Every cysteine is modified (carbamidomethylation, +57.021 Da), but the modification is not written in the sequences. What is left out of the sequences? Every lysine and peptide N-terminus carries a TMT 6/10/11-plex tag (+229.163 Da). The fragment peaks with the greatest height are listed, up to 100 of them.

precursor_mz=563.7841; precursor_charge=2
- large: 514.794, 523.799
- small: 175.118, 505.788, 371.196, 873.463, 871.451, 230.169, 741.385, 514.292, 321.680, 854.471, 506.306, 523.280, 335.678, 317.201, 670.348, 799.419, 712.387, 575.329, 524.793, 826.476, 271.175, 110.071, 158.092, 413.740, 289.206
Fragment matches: {"175.118": "y1", "506.306": "y4", "317.201": "b1", "158.092": "y1-NH3", "271.175": "y2-NH3", "575.329": "y5-H3PO4", "712.387": "y6-H3PO4", "523.280": "b3-H3PO4", "670.348": "b4-H3PO4", "335.678": "b4-H3PO4^2+", "741.385": "b5-H3PO4", "371.196": "b5-H3PO4^2+", "854.471": "b6-H3PO4", "289.206": "a1", "514.794": "prec-H3PO4^2+", "110.071": "Imm-H", "230.169": "intact tag"}
Interpretation: SHS[Phospho]FAIR (almost certain, 98%)
Mods: phosphorylation on S3
Molecular formula: C44[13C]4H77N13[15N]O15P
Calculated monoisotopic mass: 1125.5535 Da
Mass error: +0.1 ppm
Measured neutral mass: 1125.554 Da

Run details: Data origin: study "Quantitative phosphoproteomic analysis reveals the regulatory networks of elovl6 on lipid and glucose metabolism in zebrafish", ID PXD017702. The sample analysed here came from Danio rerio. The sample: material: liver; extract: IMAC phosphopeptide enrichment; tmt mix: wild type and elovl6 knockout livers. Proteins were subjected to digestion with trypsin. Instrument: Q Exactive Plus; fragmentation: HCD.